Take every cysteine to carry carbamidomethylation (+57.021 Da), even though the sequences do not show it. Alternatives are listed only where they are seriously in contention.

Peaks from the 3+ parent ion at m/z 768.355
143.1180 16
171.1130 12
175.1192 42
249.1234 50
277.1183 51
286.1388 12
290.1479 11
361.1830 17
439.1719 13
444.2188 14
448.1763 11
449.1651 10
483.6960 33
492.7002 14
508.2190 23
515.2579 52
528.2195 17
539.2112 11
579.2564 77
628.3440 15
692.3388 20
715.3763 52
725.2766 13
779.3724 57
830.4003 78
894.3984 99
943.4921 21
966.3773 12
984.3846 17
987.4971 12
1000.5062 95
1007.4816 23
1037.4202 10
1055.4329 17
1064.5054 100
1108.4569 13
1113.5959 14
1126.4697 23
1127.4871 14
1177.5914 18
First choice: FEFDADSTAAALGIDSIAM[+15.9949]ADR
Reliability: 0.99
Chemical formula: C98H151N25O37S
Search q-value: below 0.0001
Observed mass: 2302.043 Da
Fragment ions:
143.1180 16 LG-CO internal
171.1130 12 LG internal
175.1192 42 y_1
249.1234 50 a_2
277.1183 51 b_2
286.1388 12 GID internal
290.1479 11 y_2
361.1830 17 y_3
439.1719 13 n/a
444.2188 14 y_4-CH4SO
448.1763 11 n/a
449.1651 10 FDAD internal
483.6960 33 n/a
492.7002 14 n/a
508.2190 23 y_4
515.2579 52 y_5-CH4SO
528.2195 17 n/a
539.2112 11 b_4
579.2564 77 y_5
628.3440 15 y_6-CH4SO
692.3388 20 y_6
715.3763 52 y_7-CH4SO
725.2766 13 b_6
779.3724 57 y_7
830.4003 78 y_8-CH4SO
894.3984 99 y_8
943.4921 21 n/a
966.3773 12 b_9-H2O
984.3846 17 n/a
987.4971 12 n/a
1000.5062 95 y_10-CH4SO
1007.4816 23 y_9
1037.4202 10 b_10-H2O
1055.4329 17 b_10
1064.5054 100 y_10
1108.4569 13 b_11-H2O
1113.5959 14 y_11-CH4SO
1126.4697 23 b_11
1127.4871 14 n/a
1177.5914 18 y_11

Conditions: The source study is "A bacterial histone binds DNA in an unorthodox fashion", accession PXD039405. The sample: organism: Bdellovibrio bacteriovorus; material: cells; extract: whole cell extract; method: Q Exactive, HCD, 120 min gradient. Proteins were subjected to digestion with trypsin. The method of fragmentation was HCD.